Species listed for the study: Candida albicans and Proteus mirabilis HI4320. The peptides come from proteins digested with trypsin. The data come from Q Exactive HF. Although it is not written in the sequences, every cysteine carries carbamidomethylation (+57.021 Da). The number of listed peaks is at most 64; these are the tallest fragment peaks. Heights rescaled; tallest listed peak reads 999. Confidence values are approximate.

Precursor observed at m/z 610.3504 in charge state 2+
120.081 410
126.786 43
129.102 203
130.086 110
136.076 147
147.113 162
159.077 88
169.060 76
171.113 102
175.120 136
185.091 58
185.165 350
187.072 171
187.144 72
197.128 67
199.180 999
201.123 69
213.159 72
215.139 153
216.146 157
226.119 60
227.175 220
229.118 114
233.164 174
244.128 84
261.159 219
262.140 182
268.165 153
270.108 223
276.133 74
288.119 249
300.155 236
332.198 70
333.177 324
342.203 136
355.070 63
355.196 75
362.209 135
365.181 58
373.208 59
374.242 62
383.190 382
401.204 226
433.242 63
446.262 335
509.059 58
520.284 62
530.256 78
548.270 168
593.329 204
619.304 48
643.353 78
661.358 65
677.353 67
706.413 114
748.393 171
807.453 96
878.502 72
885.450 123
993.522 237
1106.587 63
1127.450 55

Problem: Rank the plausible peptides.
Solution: ILDATLFLADK (confidence 99%)

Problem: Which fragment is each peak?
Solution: 120.081 = Imm-F; 129.102 = y1-H2O; 130.086 = y1-NH3; 147.113 = y1; 199.180 = a2; 227.175 = b2; 244.128 = y2-H2O; 262.140 = y2; 270.108 = DAT-H2O internal; 288.119 = DAT internal; 300.155 = LDA internal; 332.198 = FLA internal; 333.177 = y3; 342.203 = b3; 362.209 = TLF internal; 374.242 = LFL internal; 401.204 = LDAT internal; 433.242 = ATLF internal; 446.262 = y4; 593.329 = y5; 706.413 = y6; 878.502 = y8; 993.522 = y9

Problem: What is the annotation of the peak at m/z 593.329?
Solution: You are looking at y5 at m/z 593.329, which corresponds to the last 5 residues (FLADK), charge 1+.

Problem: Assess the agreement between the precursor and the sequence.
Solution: Against the calculated m/z of 610.3503, the error is +0.2 ppm.

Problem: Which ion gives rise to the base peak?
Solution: m/z 199.180 = a2; the first 2 residues (IL), charge 1+, minus CO.